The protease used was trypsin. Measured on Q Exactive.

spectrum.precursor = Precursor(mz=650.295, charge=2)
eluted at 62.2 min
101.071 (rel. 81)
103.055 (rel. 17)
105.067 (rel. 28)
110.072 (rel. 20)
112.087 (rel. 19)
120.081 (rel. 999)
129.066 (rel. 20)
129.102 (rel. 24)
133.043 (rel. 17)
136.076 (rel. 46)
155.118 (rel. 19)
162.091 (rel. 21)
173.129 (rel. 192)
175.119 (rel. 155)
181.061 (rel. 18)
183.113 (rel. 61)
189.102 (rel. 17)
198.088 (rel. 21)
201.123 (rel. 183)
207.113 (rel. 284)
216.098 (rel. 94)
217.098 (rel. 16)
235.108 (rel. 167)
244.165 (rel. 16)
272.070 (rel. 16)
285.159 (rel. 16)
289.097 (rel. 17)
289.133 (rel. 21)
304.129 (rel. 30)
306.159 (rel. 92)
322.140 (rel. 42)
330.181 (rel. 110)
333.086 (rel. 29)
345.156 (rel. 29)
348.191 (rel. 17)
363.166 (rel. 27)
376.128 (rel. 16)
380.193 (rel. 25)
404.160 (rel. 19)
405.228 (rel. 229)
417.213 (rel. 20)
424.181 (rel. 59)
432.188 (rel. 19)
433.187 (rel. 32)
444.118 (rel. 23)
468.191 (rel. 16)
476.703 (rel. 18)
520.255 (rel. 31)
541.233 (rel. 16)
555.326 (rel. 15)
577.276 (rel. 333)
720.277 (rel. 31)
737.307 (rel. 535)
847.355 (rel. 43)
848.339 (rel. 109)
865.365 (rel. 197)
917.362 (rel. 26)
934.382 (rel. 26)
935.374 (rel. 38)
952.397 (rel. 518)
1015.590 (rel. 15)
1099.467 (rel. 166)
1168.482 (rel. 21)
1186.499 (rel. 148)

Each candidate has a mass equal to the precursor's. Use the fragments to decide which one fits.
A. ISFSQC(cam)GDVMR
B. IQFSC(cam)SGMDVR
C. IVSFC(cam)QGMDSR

Answer: A, ISFSQC(cam)GDVMR.

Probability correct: 99%
Labelled peaks: 101.07 imm Q, 112.09 imm R-NH3, 120.08 imm F, 133.04 imm C(cam), 173.13 a2, 175.12 y1, 183.11 b2-H2O, 198.09 internal-SQ-H2O, 201.12 b2, 207.11 internal-SF-CO, 216.10 internal-SQ, 217.10 internal-SF-H2O, 235.11 internal-SF, 289.10 internal-QC(cam), 289.13 y2-NH3, 304.13 internal-SFS-H2O, 306.16 y2, 322.14 internal-SFS, 330.18 b3-H2O, 333.09 internal-C(cam)GD, 345.16 internal-FSQ-H2O, 348.19 b3, 363.17 internal-FSQ, 376.13 internal-SQC(cam), 405.23 y3, 417.21 b4-H2O, 424.18 y7-H2O 2+, 433.19 y7 2+, 468.19 y8-NH3 2+, 476.70 y8 2+, 520.26 y4, 541.23 y9-H2O 2+, 577.28 y5, 720.28 y6-NH3, 737.31 y6, 847.36 y7-H2O, 848.34 y7-NH3, 865.37 y7, 934.38 y8-H2O, 935.37 y8-NH3, 952.40 y8, 1099.47 y9, 1168.48 y10-H2O, 1186.50 y10